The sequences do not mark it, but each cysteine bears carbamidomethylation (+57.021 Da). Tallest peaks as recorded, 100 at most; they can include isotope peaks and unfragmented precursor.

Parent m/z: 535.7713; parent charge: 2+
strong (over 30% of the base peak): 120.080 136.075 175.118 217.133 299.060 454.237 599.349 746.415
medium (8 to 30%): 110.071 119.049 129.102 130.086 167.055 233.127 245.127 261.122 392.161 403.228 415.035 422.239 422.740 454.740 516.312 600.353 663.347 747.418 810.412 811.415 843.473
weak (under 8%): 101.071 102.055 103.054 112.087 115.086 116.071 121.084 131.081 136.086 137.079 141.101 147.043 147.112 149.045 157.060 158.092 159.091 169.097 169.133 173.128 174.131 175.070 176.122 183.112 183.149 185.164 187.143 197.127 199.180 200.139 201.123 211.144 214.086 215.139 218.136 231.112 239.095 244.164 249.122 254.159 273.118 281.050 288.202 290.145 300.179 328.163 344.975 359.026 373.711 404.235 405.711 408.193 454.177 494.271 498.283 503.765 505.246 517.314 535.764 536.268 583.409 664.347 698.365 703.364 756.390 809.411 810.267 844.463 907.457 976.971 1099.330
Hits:
  YPFM[Oxidation]LLDR | 0.99
Modified residues: oxidation on M4
Elemental formula: C50H75N11O13S
Theoretical neutral mass: 1069.5267 Da
Precursor error: +1.3 ppm
Intensity explained: 67%
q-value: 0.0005
Order taken from the database: none
Fragment annotation: y1 at 175.118 | y2 at 290.145 | y3 at 403.228 | y4 at 516.312 | y5 at 663.347 | y6 at 810.412 | y6 2+ at 405.711 | y7 2+ at 454.237 | b2 at 261.122 | b3 at 408.193 | y1-NH3 at 158.092 | y2-NH3 at 273.118 | y5-CH4SO at 599.349 | y6-CH4SO at 746.415 | y6-CH4SO 2+ at 373.711 | y7-CH4SO at 843.473 | y7-CH4SO 2+ at 422.239 | a2 at 233.127 | p 2+ at 535.764 | int(PF-CO) at 217.133 | int(PF) at 245.127 | int(PFM[Oxidation]) at 392.161 | int(PFM[Oxidation]L) at 505.246 | R-NH3 immonium at 112.087 | F immonium at 120.080 | Y immonium at 136.075 | F immonium isotope at 121.084 | Y immonium isotope at 137.079 | y1 isotope at 176.122 | int(PF-CO) isotope at 218.136 | y3 isotope at 404.235 | y7-CH4SO 2+ isotope at 422.740 | y7 2+ isotope at 454.740 | y4 isotope at 517.314 | p 2+ isotope at 536.268 | y5-CH4SO isotope at 600.353 | y5 isotope at 664.347 | y6-CH4SO isotope at 747.418 | y6 isotope at 811.415

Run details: The digestion used trypsin. Tandem mass spectra were obtained on Q Exactive by means of HCD fragmentation.